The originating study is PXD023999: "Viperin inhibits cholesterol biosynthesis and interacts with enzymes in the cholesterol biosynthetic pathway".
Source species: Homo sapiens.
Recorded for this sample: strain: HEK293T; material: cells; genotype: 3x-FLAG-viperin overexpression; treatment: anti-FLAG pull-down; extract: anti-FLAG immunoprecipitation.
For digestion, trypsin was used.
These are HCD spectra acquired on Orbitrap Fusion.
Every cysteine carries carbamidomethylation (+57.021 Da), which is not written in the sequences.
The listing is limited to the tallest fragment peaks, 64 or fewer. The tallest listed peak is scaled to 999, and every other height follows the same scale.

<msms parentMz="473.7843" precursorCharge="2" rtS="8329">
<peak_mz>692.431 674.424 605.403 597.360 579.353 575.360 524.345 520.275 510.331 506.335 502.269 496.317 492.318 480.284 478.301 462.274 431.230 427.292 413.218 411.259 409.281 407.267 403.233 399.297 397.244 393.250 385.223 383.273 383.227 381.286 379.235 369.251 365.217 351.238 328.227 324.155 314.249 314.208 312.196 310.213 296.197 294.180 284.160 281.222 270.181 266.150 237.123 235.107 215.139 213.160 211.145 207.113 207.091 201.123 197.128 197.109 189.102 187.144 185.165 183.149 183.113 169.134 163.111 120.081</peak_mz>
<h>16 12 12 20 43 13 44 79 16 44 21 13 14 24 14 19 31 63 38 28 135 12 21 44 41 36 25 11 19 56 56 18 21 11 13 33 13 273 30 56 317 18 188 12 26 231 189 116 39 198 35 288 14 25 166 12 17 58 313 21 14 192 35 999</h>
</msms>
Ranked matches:
  LVTLPVSFA 99%
Modifications: none
Chemical formula: C46H75N9O12
Monoisotopic mass: 945.5535 Da
Mass error: +0.6 ppm
Share of listed intensity explained: 86%
Bond coverage: 6 of 8
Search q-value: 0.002
Protein match: Leucine-rich repeat-containing protein 59 (LRRC59, Q96AG4)
Protein positions: 97-105
Neutral mass: 945.554 Da
Specificity: one end was not made by the enzyme
Fragment ions: 237.12 is y2 | 324.16 is y3 | 520.28 is y5 | 213.16 is b2 | 314.21 is b3 | 427.29 is b4 | 524.35 is b5 | 502.27 is y5-H2O | 296.20 is b3-H2O | 409.28 is b4-H2O | 506.34 is b5-H2O | 605.40 is b6-H2O | 692.43 is b7-H2O | 185.17 is a2 | 399.30 is a4 | 169.13 is PV-CO internal | 183.11 is VT-H2O internal | 183.15 is LP-CO internal | 187.14 is TL-CO internal | 197.13 is PV internal | 201.12 is VT internal | 207.11 is SF-CO internal | 211.15 is LP internal | 215.14 is TL internal | 235.11 is SF internal | 266.15 is PVS-H2O internal | 284.16 is PVS internal | 310.21 is LPV internal | 397.24 is LPVS internal | 411.26 is VTLP internal | 431.23 is PVSF internal | 120.08 is immonium F